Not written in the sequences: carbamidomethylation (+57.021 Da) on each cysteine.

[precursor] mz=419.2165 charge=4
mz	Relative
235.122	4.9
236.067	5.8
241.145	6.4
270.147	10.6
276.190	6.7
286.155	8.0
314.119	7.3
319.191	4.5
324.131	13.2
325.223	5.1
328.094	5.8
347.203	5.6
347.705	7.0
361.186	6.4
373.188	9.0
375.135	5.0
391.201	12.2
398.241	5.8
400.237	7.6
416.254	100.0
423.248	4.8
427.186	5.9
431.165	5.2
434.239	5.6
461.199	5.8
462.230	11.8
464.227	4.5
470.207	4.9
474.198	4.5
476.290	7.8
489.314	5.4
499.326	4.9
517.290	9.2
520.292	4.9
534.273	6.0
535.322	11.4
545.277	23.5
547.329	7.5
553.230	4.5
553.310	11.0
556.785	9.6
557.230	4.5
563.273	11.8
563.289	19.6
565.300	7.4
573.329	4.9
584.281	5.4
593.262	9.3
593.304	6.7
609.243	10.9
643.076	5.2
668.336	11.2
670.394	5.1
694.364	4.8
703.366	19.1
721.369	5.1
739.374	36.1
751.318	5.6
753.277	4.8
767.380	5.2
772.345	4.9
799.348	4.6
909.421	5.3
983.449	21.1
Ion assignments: y3 (319.191); y4 (416.254); y5 (553.310); y6 (668.336); y7 (739.374); y9++ (464.227); b5 (563.289); y4-H2O (398.241); y7-H2O (721.369); y7-H2O++ (361.186); y9-H2O (909.421); b5-H2O (545.277); int PAT (270.147); int ADH (324.131); int IAGM (373.188); int GMAD (375.135); int DKF (391.201)
Potential peptides:
1) TADKFIAGMADHPATK, 0.90
Modified residues: none
Error: +7.5 ppm
Explained intensity: 46%
Bond coverage: 7 of 15
Source protein: UPF0173 metal-dependent hydrolase BruAb2_0628 (BruAb2_0628, Q577Z5)
Organism: Brucella abortus
Neutral mass: 1672.837 Da
Order not shown by the fragments: T1-F5, I6-A7, G8-M9, A14-K16

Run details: Taxon: Brucella abortus. The sample: material: cell lysate; extract: Strep-tag affinity pull-down of MpcA (MagStrep XT beads). Digestion protease: trypsin. The instrument used was timsTOF Pro.